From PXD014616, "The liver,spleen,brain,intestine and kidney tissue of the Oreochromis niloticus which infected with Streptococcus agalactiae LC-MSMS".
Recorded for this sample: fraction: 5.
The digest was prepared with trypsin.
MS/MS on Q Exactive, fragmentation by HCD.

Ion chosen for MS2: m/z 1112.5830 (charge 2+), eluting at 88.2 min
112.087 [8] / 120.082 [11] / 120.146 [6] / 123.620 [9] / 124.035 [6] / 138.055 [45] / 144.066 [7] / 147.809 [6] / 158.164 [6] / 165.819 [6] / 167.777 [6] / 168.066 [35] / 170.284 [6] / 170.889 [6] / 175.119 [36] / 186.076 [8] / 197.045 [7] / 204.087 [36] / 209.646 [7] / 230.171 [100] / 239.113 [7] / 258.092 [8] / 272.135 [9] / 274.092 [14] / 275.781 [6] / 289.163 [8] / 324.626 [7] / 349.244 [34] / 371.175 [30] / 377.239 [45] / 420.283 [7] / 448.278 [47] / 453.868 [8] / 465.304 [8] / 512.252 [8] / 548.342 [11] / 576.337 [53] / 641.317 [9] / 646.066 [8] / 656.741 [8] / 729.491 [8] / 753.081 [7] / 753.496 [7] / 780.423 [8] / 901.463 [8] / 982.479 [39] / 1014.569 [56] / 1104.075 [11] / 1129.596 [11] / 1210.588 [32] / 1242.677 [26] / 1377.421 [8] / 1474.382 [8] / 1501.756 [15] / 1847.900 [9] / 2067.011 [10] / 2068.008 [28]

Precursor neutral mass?
2223.151 Da, found by subtracting 1.00728 from the m/z and multiplying the difference by 2.

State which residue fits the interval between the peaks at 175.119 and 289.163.
The residue mass of asparagine (N) is 114.043, which matches the gap of 114.044.

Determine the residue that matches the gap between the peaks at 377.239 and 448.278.
Between the peaks lies a gap of 71.039, matching alanine (A), for which the residue mass is 71.037.

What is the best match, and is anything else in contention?
1. (+229.16)-FAQFGSDLDAATQQLLNR - 99%

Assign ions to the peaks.
112.087 -> immonium R-NH3, 120.082 -> immonium F, 175.119 -> y1, 230.171 -> cleaved tag, 272.135 -> y2-NH3, 289.163 -> y2, 349.244 -> a1, 377.239 -> b1, 420.283 -> a2, 448.278 -> b2, 548.342 -> a3, 576.337 -> b3, 780.423 -> b5, 982.479 -> b7, 1014.569 -> y9, 1104.075 -> precursor-NH3^2, 1129.596 -> y10, 1210.588 -> b9, 1242.677 -> y11, 1501.756 -> y14, 1847.900 -> y17

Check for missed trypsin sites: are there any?
None present.